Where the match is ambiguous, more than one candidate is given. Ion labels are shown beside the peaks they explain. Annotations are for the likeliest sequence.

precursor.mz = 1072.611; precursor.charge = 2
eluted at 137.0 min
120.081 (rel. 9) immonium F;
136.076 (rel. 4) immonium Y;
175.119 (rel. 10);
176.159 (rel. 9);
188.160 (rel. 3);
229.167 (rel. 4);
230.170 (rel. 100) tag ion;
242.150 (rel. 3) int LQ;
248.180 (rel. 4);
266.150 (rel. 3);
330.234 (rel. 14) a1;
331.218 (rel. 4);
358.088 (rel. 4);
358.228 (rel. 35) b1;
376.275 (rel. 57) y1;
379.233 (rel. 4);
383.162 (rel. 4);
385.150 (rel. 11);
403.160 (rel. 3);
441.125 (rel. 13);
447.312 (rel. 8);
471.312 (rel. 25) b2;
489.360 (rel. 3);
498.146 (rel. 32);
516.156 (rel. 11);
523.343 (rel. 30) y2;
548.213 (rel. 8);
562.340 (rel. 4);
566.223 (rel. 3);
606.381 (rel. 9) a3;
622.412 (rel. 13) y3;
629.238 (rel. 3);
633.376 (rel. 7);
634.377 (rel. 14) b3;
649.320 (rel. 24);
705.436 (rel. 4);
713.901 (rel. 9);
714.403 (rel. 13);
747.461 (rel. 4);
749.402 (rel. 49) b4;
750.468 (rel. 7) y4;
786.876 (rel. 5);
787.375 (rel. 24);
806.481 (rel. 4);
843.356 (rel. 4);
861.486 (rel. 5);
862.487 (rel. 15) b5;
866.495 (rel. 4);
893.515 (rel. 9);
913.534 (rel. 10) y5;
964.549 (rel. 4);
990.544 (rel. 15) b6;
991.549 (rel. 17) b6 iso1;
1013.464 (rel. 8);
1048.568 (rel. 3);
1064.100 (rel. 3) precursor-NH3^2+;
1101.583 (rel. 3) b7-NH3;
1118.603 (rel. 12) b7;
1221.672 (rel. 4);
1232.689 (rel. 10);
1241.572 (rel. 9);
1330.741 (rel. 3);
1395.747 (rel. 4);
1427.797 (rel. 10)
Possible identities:
* [TMT6plex]-QLYDLQQLYQVFK[TMT6plex] - 99%
Modifications: a TMT 6/10/11-plex tag on the N-terminus and a TMT 6/10/11-plex tag on K13
Explained intensity: 58%
Bond coverage: 12 of 12
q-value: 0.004
Neutral mass: 2143.207 Da
Order not shown by the fragments: none

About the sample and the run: In terms of species, the sample is from Drosophila melanogaster. Sample details: run type: fraction series; strain: w1118; material: thorax (skeletal muscle), male; mixed conditions: age 1 week and 8 weeks; fraction: 12. Peptides were generated by digestion with trypsin. Acquisition details: instrument Orbitrap Fusion, fragmentation HCD.